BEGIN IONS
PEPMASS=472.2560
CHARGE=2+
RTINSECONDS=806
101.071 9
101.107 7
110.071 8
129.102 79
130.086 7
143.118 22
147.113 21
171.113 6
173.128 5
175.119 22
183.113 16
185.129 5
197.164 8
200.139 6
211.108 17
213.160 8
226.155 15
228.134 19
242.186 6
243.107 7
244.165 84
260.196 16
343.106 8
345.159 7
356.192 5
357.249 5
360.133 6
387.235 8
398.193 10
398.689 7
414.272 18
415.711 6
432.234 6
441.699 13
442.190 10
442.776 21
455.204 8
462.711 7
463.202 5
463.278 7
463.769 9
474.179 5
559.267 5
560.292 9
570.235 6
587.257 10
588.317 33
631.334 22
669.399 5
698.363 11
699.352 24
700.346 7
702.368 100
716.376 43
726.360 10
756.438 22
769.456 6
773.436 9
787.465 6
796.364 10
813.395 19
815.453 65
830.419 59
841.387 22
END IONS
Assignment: LNQC[+71.0371]GLPK
Chance of being right: 90%
Modified residues: propionamide on C4; Formula: C40H70N12O12S; Mass error: +1.9 ppm; Matched intensity: 49%; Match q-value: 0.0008; From protein: DNA-directed RNA polymerase subunit beta' (rpoC, B2UQY1); Residues: 367-374; Organism: Akkermansia muciniphila
Marked peaks: y2 (244.165), y1-H2O (129.102), y7 (830.419), y6 (716.376), y5 (588.317), y6-NH3 (699.352), y1 (147.113), b2 (228.134), y7-NH3 (813.395), y4 (414.272), b2-NH3 (211.108), y2-H2O (226.155), b5 (587.257), imm. Q (101.071), y1-NH3 (130.086), internal C[+71.0371]GL (345.159), b6 (700.346), imm. K (101.107), a2 (200.139), b5-NH3 (570.235), internal QC[+71.0371]G (360.133), y7(2+) (415.711), y3 (357.249), a5 (559.267), b3 (356.192), internal NQC[+71.0371]G (474.179)

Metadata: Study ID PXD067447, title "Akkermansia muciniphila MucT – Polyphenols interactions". The biological source of the sample is Akkermansia muciniphila ATCC BAA-835. Protein cleavage by trypsin. MS/MS on Orbitrap Exploris 480, fragmentation by HCD.